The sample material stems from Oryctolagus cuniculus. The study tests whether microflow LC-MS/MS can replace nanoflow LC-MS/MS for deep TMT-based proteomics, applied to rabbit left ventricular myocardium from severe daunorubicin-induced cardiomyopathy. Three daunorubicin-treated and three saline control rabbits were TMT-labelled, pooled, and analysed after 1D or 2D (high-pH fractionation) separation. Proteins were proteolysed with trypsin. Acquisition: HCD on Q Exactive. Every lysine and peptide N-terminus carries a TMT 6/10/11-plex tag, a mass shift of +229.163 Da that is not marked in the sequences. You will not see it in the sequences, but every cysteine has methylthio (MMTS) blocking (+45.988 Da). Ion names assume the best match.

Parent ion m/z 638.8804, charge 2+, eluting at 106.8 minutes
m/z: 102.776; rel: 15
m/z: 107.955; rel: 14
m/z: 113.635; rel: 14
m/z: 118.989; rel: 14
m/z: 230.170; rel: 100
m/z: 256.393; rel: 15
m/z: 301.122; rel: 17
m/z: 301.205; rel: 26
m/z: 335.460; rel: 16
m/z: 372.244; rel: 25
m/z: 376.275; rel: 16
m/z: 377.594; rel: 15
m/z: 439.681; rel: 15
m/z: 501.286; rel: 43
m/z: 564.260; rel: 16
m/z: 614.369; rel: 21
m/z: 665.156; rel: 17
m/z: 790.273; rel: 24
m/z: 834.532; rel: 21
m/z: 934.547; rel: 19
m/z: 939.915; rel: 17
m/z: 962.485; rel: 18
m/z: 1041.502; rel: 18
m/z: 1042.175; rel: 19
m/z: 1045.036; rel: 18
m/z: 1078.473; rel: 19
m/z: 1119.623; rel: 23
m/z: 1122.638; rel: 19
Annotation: 376.275 -> y1, 301.205 -> b1, 372.244 -> b2, 501.286 -> b3, 614.369 -> b4, 230.170 -> cleaved tag
Putative IDs:
  AAEIASEK	almost certain
PTMs: only the fixed ones; Error: +1.7 ppm; Matched intensity: 37%; Backbone bonds with an ion: 5 of 7; Source protein: Nebulette (NEBL, A0A5F9D632); Location: 478-485; Precursor neutral mass: 1275.746 Da